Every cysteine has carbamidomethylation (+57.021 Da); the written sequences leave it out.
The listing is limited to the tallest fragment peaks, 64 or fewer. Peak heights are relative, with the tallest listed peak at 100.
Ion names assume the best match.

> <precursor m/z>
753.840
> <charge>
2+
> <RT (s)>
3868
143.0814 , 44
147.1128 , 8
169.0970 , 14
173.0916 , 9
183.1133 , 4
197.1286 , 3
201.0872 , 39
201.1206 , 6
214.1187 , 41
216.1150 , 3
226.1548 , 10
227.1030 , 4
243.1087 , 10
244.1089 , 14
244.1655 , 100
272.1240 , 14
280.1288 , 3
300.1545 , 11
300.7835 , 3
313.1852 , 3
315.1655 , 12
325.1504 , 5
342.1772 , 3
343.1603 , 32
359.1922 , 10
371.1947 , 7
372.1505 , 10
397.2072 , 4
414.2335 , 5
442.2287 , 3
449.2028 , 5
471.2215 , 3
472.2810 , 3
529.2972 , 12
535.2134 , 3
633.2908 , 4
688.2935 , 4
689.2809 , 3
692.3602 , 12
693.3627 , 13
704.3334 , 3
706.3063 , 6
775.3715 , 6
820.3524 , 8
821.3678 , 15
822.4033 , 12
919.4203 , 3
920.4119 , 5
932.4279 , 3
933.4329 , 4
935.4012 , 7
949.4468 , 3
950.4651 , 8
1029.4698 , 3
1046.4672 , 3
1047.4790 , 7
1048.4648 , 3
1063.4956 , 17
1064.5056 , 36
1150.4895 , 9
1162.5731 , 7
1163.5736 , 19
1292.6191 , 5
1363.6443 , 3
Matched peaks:
ion	m/z
b2	244.1089
y11	1150.4895
y9	935.4012
y8	775.3715
y6	633.2908
y7	704.3334
a2	216.1150
First choice: GWLSQCAASGENAR - 90%
Modified residues: only the fixed ones
Formula: C61H95N21O22S
Bond coverage: 6 of 13
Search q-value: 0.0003
Species: Rattus norvegicus
Observed mass: 1505.665 Da
Order not fixed by the main ion series: G1-W2, S4-Q5, S9-R14
Further peaks fit a co-eluting peptide: AAAEVNQEYGLDPK, charge 2, m/z 752.87; its peaks: b2 143.0814, y1 147.1128, b3 214.1187, y2 244.1655, b4 343.1603, y3 359.1922, b5 442.2287, y4 472.2810, y5 529.2972, y6 692.3602, y10 1162.5731

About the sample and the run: Species sampled: Rattus norvegicus. Experimental condition: strain: Sprague-Dawley; material: liver; treatment: disulfiram; dose: 100 mg/kg body weight; medium: standard diet; time: 12 weeks. The peptides result from digestion with trypsin. MS2 spectra: HCD, acquired on Q Exactive.